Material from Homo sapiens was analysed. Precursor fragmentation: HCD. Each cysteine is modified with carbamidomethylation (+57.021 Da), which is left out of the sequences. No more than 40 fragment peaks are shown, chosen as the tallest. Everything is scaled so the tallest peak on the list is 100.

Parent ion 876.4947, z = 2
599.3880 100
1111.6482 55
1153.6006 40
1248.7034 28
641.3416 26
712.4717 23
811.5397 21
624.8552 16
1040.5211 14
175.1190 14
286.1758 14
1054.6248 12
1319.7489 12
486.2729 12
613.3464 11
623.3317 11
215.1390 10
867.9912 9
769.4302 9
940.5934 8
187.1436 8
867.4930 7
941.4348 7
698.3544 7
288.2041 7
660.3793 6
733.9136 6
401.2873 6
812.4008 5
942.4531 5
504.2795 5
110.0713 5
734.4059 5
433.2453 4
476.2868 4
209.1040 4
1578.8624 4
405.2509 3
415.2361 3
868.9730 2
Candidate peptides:
1. TLAFAHGNEVIPTIIR | 99%
Theoretical neutral mass: 1750.9730 Da; Precursor error: +1.1 ppm; Cleavages seen: 13 of 15; Protein match: Organic anion transporter 7 (SLC22A9, Q8IVM8); Taxon: Homo sapiens; Precursor neutral mass: 1750.975 Da; Order taken from the database: T1-L2, P12-T13
Labelled peaks:
| m/z | ion |
|---|---|
| 599.3880 | y5+ |
| 1111.6482 | y10+ |
| 1153.6006 | b11+ |
| 1248.7034 | y11+ |
| 641.3416 | b6+ |
| 712.4717 | y6+ |
| 811.5397 | y7+ |
| 624.8552 | y11++ |
| 1040.5211 | b10+ |
| 175.1190 | y1+ |
| 286.1758 | b3+ |
| 1054.6248 | y9+ |
| 1319.7489 | y12+ |
| 486.2729 | b5-H2O+ |
| 613.3464 | a6+ |
| 623.3317 | b6-H2O+ |
| 215.1390 | b2+ |
| 867.9912 | p-NH3++ |
| 769.4302 | y14++ |
| 940.5934 | y8+ |
| 187.1436 | a2+ |
| 867.4930 | p-H2O++ |
| 941.4348 | b9+ |
| 698.3544 | b7+ |
| 288.2041 | y2+ |
| 660.3793 | y12++ |
| 733.9136 | y13++ |
| 401.2873 | y3+ |
| 812.4008 | b8+ |
| 504.2795 | b5+ |
| 110.0713 | immonium H |
| 433.2453 | b4+ |
| 476.2868 | a5+ |
| 209.1040 | AH internal |
| 405.2509 | a4+ |
| 415.2361 | b4-H2O+ |